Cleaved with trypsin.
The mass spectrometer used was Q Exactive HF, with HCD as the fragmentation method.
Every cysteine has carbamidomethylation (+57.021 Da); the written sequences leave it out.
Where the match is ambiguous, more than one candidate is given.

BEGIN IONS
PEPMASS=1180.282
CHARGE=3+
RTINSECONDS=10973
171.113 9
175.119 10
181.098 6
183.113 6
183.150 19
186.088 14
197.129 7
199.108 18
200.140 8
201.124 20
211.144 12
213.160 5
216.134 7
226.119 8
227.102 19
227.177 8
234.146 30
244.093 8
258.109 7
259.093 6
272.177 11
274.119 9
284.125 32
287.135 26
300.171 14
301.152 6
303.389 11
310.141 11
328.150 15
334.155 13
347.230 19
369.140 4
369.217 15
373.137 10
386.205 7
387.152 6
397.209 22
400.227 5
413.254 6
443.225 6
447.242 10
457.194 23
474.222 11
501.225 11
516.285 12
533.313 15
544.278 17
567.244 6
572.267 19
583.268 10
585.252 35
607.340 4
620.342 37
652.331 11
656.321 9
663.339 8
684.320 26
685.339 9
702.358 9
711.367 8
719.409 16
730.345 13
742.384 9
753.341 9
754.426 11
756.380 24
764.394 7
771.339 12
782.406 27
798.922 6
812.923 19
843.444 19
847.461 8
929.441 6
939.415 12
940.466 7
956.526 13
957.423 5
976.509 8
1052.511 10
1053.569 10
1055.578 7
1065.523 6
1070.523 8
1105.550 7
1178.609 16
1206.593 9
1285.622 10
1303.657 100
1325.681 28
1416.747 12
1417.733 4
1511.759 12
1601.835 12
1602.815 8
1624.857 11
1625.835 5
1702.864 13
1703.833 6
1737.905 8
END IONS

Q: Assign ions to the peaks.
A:
234.15,y2 +SK
347.23,y3 +L
533.31,y4 +W
620.34,y5 +S
719.41,y6 +V
847.46,y7 +Q
976.51,y8 +E
1105.55,y9 +E
1206.59,y10 +T
1303.66,y11 +P
652.33,y11^2
1416.75,y12 +I
1601.84,y14 +GQ
1702.86,y15 +T
200.14,b2 +AK
443.23,b5 +GGE
572.27,b6 +E
782.41,b8 +PL
1065.52,b11 +PEG
1178.61,b12 +L
1325.68,b13 +F
663.34,b13^2
1511.76,b14 +W
756.38,b14^2
1624.86,b15 +L
812.92,b15^2
1737.91,b16 +L
216.13,y2-H2O
516.29,y4-NH3
544.28,y9-H2O^2
183.11,b2-NH3
764.39,b8-H2O
171.11,int. GL
181.10,int. PT-H2O
183.15,int. PL-CO
186.09,int. GQ
199.11,int. PT
201.12,int. VT
211.14,int. PL
213.16,int. LV
227.10,int. EP
227.18,int. LL
244.09,int. GGE
258.11,int. EQ
259.09,int. EE
272.18,int. WL-CO
274.12,int. SW
284.13,int. PEG
287.14,int. TGQ
300.17,int. WL
310.14,int. PTE-H2O
328.15,int. PTE
334.16,int. FW
369.14,int. EEQ-H2O
373.14,int. GGEE
386.21,int. VTGQ
387.15,int. EEQ
397.21,int. LPEG
413.25,int. WLL
447.24,int. LFW
457.19,int. PTEE
585.25,int. PTEEQ
684.32,int. PTEEQV

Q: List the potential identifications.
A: AKGGEEPLPEGLFWLLVTGQIPTEEQVSWLSK
Match confidence: near certain

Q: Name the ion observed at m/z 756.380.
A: m/z 756.380 is assigned as b14^2, that is, the first 14 residues (AKGGEEPLPEGLFW), charge 2+.

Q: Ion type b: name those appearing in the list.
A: b2, b5, b6, b8, b11, b12, b13, b14, b15 and b16.

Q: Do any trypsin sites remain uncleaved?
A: 1 skipped, after K2.

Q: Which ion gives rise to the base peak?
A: At m/z 1303.657 the ion is y11, which denotes the last 11 residues (PTEEQVSWLSK), charge 1+.